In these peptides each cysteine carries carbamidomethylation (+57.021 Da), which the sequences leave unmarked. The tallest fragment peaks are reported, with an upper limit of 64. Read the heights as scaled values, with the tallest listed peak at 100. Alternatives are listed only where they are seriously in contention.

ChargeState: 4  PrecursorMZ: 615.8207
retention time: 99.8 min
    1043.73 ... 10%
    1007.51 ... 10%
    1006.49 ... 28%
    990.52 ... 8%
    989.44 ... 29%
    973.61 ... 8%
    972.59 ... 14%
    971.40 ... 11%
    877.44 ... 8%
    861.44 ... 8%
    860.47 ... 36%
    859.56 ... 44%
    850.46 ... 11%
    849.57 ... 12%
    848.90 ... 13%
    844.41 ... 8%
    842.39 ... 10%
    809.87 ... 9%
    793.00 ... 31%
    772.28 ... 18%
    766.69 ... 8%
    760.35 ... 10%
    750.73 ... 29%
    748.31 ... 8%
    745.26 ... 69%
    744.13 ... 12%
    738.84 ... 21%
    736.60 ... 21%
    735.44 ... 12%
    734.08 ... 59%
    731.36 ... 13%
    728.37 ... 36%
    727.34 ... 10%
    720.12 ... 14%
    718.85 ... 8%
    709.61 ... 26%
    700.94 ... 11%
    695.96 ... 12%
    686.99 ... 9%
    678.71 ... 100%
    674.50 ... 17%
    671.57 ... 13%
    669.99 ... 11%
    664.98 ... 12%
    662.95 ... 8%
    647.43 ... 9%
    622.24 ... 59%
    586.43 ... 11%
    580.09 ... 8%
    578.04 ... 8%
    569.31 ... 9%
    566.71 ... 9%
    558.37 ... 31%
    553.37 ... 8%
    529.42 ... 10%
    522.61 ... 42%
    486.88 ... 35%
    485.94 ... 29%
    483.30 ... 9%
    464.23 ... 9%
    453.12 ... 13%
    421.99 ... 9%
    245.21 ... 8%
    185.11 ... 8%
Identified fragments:
185.11	a2
486.88	b9++
522.61	b10++
553.37	y9++
622.24	b12++
674.50	b6
678.71	b13++
709.61	y12++
718.85	b14-H2O++
728.37	b14++
731.36	y6-NH3
734.08	b20+++
745.26	y13++
748.31	y6
859.56	b8
877.44	y7
972.59	b9
973.61	b9 13C
989.44	y8-NH3
990.52	y8-NH3 13C
1006.49	y8
1007.51	y8 13C
1043.73	b10
Putative IDs:
1) VIAKYVANIAAQLVEEKDNENE, confident
PTMs: none; Error: -0.3 ppm; Explained intensity: 54%; Bonds covered: 10 of 21; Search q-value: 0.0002; From protein: Elongation factor 3 (tef3, O94489); Neutral mass: 2459.254 Da; Order not fixed by the main ion series: V1-V6, A7-N8, A11-Q12, K17-E20, N21-E22

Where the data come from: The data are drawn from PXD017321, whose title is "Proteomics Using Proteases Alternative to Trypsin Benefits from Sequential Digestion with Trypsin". Organism(s): Schizosaccharomyces pombe OY26. Sample details: strain: oy26; material: whole cell lysate; extract: in-gel digest with GluC. Cleavage enzyme: Glu-C. Instrument: LTQ Orbitrap Elite, CID. Fragment tolerance: 0.5 m/z.